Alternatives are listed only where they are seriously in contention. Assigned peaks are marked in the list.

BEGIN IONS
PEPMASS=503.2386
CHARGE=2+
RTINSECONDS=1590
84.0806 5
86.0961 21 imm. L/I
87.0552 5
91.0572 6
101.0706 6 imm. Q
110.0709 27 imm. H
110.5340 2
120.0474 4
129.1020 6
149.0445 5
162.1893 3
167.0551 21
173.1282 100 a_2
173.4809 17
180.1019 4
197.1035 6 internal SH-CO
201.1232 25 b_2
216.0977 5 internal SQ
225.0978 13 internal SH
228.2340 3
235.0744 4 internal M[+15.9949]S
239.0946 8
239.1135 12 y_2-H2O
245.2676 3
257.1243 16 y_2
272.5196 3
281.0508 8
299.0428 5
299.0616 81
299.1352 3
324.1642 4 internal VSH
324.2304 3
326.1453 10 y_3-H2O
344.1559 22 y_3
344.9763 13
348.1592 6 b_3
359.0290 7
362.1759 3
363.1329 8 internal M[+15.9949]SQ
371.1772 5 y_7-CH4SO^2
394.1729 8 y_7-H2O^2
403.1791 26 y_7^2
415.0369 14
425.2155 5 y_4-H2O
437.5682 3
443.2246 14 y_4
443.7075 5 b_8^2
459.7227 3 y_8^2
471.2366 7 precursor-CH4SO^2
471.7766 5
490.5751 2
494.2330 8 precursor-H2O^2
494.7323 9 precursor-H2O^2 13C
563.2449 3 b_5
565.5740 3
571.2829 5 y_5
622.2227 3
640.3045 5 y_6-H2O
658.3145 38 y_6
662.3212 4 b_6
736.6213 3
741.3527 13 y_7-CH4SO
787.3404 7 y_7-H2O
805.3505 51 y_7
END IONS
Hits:
1. SLM[+15.9949]SQVSHT - confident
PTMs: oxidation on M3 | Mass error: +2.9 ppm | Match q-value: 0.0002 | Protein match: Non-receptor tyrosine-protein kinase TYK2 (TYK2, P29597) | Protein positions: 660-668 | Precursor neutral mass: 1004.463 Da | Order not fixed by the main ion series: none

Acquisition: Organism: Homo sapiens. Conditions of this sample: run type: fraction series; strain: SK-N-MC expressing HLA-A*02:01; material: cells; health: Ewing sarcoma; treatment: interferon gamma; dose: 100 IU/mL; time: 24 h; extract: HLA class I peptides (bb7.2 immunoprecipitation); fraction: 5. The analysis was done without digesting the sample with a protease. The peptide ions were fragmented by HCD; the mass spectrometer was Orbitrap Fusion.